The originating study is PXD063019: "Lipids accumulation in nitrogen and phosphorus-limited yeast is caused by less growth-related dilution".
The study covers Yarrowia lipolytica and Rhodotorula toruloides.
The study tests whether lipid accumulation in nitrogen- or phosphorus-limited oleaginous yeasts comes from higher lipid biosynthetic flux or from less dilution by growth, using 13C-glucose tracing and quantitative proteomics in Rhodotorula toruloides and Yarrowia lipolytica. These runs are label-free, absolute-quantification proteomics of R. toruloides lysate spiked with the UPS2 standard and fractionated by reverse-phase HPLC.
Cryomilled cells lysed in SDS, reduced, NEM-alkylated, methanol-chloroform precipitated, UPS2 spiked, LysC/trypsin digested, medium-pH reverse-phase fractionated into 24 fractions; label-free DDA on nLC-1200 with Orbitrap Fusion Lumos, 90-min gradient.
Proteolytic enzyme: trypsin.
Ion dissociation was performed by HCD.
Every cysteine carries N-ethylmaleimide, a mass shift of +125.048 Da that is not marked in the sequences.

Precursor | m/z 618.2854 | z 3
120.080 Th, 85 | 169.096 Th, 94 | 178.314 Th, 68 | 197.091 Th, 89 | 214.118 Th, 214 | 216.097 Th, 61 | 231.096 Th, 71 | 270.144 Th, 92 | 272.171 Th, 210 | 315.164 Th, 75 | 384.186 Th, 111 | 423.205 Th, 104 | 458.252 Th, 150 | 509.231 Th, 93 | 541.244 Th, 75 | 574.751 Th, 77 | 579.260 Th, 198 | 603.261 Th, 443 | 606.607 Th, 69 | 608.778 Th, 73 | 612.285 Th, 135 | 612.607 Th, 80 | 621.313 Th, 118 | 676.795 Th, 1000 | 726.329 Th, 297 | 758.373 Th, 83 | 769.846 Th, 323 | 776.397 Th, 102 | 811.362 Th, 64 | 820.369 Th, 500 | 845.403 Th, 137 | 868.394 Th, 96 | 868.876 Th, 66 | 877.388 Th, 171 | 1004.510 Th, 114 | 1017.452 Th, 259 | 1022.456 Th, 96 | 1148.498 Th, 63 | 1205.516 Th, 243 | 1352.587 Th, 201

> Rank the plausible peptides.
VNTSVFGMGDSHYWPR (prob. 99%)

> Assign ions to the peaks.
F immonium 120.080
b2-17 197.091
b2 214.118
int NT 216.097
y2 272.171
b3 315.164
b4-18 384.186
y6^2 423.205
y3 458.252
y8^2 509.231
y9^2 574.751
y10^2 603.261
prec-18^3 612.285
prec-17^3 612.607
y4 621.313
y11^2 676.795
y12^2 726.329
y5 758.373
y13^2 769.846
y14-18^2 811.362
y14^2 820.369
y6 845.403
y15-18^2 868.394
y15-17^2 868.876
y15^2 877.388
y8 1017.452
y9 1148.498
y10 1205.516
y11 1352.587

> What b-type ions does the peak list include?
b2 and b3.